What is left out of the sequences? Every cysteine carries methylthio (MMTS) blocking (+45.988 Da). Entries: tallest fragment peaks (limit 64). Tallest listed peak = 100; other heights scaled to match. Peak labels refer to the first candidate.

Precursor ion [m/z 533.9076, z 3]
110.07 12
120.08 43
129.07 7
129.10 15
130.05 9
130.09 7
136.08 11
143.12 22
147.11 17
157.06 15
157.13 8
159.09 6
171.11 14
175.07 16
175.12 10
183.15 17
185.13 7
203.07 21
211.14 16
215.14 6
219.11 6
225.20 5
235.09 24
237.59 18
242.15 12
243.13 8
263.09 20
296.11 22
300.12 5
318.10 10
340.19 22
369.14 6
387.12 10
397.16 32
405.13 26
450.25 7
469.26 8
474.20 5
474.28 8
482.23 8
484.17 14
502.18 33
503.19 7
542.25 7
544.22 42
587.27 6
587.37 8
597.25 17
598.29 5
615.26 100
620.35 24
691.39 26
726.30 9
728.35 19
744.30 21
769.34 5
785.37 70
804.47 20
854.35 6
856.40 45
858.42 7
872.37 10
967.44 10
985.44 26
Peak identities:
| m/z | ion |
|---|---|
| 615.26 | b6 |
| 785.37 | y7 |
| 856.40 | y8 |
| 120.08 | immonium F |
| 544.22 | y4 |
| 502.18 | b5 |
| 397.16 | y3 |
| 405.13 | b4 |
| 985.44 | b10 |
| 340.19 | int(PLE) |
| 143.12 | int(GL-CO) |
| 296.11 | y2 |
| 203.07 | b2 |
| 744.30 | b7 |
| 728.35 | y6 |
| 147.11 | y1 |
| 597.25 | b6-H2O |
| 183.15 | int(PL-CO) |
| 175.07 | a2 |
| 211.14 | int(PL) |
| 129.10 | y1-H2O |
| 484.17 | b5-H2O |
| 171.11 | int(GL) |
| 242.15 | int(AGL) |
| 387.12 | b4-H2O |
| 318.10 | b3 |
| 872.37 | b9 |
| 967.44 | b10-H2O |
| 726.30 | b7-H2O |
| 243.13 | int(LE) |
| 157.13 | int(LA-CO) |
| 185.13 | int(LA) |
| 130.09 | y1-NH3 |
| 129.07 | int(AG) |
| 587.27 | a6 |
| 219.11 | int(AF) |
| 215.14 | int(LE-CO) |
| 854.35 | b9-H2O |
| 598.29 | y11²⁺ |
| 300.12 | int(DSP) |
Candidates, best first:
1) SDDSPLEAGLAFTCK	99%
Calculated monoisotopic mass: 1598.6956 Da
Mass error: +3.3 ppm
Backbone bonds with an ion: 13 of 14
Taxon: Rattus norvegicus
Observed mass: 1598.701 Da

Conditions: The sample originates from Rattus norvegicus. Conditions of this sample: strain: BXH6 recombinant inbred; material: liver; genotype: wild type. Cleaved with trypsin. Instrument and fragmentation method: Orbitrap Exploris 480, HCD.